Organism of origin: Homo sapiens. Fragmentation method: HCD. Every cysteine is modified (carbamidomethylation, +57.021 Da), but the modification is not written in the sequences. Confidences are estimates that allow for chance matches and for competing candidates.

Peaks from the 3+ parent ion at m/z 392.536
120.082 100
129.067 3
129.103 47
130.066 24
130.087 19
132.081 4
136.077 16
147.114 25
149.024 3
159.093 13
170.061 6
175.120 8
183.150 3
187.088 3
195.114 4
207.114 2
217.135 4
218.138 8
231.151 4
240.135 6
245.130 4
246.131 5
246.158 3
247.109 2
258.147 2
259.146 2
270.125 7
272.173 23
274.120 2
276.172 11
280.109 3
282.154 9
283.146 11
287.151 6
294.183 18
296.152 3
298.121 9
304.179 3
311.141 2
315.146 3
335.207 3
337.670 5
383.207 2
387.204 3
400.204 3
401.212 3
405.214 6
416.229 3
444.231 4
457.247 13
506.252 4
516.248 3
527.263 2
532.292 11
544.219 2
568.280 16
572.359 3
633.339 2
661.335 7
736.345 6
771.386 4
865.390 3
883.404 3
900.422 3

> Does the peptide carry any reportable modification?
Modifications to report: none.

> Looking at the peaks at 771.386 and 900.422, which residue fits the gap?
The step is 129.036; glutamate (E) has residue mass 129.043 and matches it.

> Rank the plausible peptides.
FKEWQYFK (almost certain)

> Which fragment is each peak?
147.114: y(1) +K | 294.183: y(2) +F | 457.247: y(3) +Y | 771.386: y(5) +WQ | 900.422: y(6) +E | 276.172: b(2) +FK | 405.214: b(3) +E | 296.152: b(4)^2 +W | 129.103: y(1)-H2O | 130.087: y(1)-NH3 | 568.280: y(4)-NH3 | 883.404: y(6)-NH3 | 506.252: y(7)-NH3^2 | 259.146: b(2)-NH3 | 387.204: b(3)-H2O | 865.390: b(6)-NH3 | 240.135: int. KE-H2O | 258.147: int. KE | 283.146: int. YF-CO | 287.151: int. WQ-CO | 311.141: int. YF | 315.146: int. WQ | 120.082: imm F | 136.077: imm Y | 159.093: imm W

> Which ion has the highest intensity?
Identity of m/z 120.082: imm F - the immonium ion of phenylalanine.

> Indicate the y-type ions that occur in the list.
y1, y2, y3, y5 and y6.

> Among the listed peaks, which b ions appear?
b2, b3 and b4.

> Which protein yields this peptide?
N-acetylgalactosaminyltransferase 7 (GALNT7, Q86SF2), residues 605 to 612.